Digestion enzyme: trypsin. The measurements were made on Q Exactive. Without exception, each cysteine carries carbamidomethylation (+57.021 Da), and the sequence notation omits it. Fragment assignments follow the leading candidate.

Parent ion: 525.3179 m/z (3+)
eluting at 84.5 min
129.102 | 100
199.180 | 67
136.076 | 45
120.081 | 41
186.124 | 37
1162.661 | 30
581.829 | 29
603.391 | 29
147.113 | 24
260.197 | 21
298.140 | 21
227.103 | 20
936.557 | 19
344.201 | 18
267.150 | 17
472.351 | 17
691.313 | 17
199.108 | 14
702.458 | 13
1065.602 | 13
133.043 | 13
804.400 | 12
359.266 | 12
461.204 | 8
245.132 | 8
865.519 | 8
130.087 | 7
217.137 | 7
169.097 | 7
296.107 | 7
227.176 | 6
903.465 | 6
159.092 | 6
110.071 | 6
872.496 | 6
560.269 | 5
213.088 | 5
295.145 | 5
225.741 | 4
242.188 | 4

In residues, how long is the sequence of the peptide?
Number of residues: 14.

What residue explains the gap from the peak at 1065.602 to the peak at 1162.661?
Taking the difference yields 97.059, in agreement with proline (P), residue mass 97.053.

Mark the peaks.
147.113  y1 +K
260.197  y2 +L
359.266  y3 +V
472.351  y4 +I
603.391  y5 +M
702.458  y6 +V
865.519  y7 +Y
936.557  y8 +A
1065.602  y9 +E
1162.661  y10 +P
581.829  y10++
227.176  b2 +LI
872.496  b8
129.102  y1-H2O
130.087  y1-NH3
242.188  y2-H2O
199.180  a2
186.124  internal GK
199.108  internal PE-CO
217.137  internal MI-CO
227.103  internal PE
245.132  internal MI
298.140  internal PEA
344.201  internal VMI
461.204  internal PEAY
560.269  internal PEAYV
691.313  internal PEAYVM
136.076  Y immonium

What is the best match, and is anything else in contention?
1) LIGKPEAYVMIVLK	very strong, 99%

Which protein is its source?
Macrophage migration inhibitory factor homolog (A0A3Q7IIS3), residues 31 to 44.

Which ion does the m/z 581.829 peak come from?
At m/z 581.829: y10++, corresponding to the last 10 residues (PEAYVMIVLK), charge 2+.